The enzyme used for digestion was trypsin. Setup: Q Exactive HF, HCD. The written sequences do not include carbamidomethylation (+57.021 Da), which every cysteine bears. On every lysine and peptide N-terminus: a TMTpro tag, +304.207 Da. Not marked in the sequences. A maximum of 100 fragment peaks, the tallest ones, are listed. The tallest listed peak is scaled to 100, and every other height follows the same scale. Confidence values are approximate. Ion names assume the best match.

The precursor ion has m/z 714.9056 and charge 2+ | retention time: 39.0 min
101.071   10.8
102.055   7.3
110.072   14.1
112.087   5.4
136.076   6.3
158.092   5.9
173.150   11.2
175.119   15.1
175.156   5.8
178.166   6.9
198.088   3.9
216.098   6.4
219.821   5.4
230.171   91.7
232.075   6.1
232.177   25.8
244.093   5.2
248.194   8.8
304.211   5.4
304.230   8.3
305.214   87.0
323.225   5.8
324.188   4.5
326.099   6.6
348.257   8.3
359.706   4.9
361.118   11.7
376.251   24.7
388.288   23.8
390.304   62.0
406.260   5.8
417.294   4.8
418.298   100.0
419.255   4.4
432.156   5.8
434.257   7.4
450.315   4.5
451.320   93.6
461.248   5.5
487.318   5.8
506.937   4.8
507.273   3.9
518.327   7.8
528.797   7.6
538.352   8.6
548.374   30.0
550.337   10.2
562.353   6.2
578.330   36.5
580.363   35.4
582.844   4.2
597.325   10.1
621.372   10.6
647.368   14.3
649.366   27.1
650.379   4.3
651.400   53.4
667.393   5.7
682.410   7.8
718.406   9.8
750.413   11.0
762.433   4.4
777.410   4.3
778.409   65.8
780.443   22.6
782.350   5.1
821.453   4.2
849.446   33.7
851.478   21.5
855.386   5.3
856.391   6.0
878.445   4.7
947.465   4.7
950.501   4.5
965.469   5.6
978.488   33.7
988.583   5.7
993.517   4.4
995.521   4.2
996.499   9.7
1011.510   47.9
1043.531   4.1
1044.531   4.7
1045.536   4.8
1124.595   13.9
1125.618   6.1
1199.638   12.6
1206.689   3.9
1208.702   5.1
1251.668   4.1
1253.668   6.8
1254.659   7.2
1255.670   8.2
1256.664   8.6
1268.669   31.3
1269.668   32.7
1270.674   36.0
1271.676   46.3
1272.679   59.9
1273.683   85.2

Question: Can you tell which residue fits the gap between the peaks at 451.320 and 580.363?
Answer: Taking the difference yields 129.043, in agreement with glutamate (E), residue mass 129.043.

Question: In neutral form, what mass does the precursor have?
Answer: That works out to 1427.797 Da: (m/z − 1.00728) × 2.

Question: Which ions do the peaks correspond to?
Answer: imm. E 102.055; tag ion 305.214; internal CAE 361.118; a1 390.304; b1 418.298; internal CAEA 432.156; y1 451.320; a2 550.337; y2-18 562.353; b2 578.330; y2 580.363; a3 621.372; b3 649.366; y3 651.400; a4 750.413; y4-18 762.433; b4 778.409; y4 780.443; a5 821.453; b5 849.446; y5 851.478; b6 978.488; y6 1011.510

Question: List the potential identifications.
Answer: ICAEAEK
Estimated confidence: 99%